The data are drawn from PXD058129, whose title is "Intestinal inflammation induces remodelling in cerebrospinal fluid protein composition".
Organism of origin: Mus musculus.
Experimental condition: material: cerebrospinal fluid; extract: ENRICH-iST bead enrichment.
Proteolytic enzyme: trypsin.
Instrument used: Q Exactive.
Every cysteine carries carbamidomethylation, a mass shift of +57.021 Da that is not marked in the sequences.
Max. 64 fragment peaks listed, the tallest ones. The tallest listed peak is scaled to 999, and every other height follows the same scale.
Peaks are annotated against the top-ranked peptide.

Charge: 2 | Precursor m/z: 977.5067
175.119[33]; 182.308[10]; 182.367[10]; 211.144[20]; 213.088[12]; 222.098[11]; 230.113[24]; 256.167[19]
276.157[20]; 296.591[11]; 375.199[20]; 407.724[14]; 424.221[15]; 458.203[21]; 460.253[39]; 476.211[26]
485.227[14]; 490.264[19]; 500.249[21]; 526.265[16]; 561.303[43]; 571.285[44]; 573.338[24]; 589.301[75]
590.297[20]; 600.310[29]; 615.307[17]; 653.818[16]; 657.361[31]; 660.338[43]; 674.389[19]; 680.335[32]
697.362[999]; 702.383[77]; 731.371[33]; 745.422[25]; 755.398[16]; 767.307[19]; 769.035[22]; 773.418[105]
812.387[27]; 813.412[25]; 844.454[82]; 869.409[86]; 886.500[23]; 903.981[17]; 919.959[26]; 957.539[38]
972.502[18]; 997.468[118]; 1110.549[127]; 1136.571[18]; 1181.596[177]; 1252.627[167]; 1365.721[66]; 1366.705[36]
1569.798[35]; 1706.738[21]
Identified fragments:
175.12: y1
213.09: internal DP
256.17: b3
375.20: y3
424.22: b5-H2O
561.30: a6
571.29: b6-H2O
589.30: b6
600.31: y5
674.39: a7
680.34: y6-NH3
697.36: y6
702.38: b7
745.42: a8
755.40: b8-H2O
773.42: b8
812.39: y7
844.45: b9
869.41: y8
957.54: b10
997.47: y9
1110.55: y10
1181.60: y11
1252.63: y12
1365.72: y13
1569.80: y15
Match: AALEGFLAALQGDPPQAER, 99%
Calculated monoisotopic mass: 1952.9956 Da
Precursor mass error: +1.7 ppm
Intensity explained: 78%
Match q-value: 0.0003
Protein match: Amyloid beta precursor like protein 1 (Aplp1, Q03157)
Protein positions: 394-412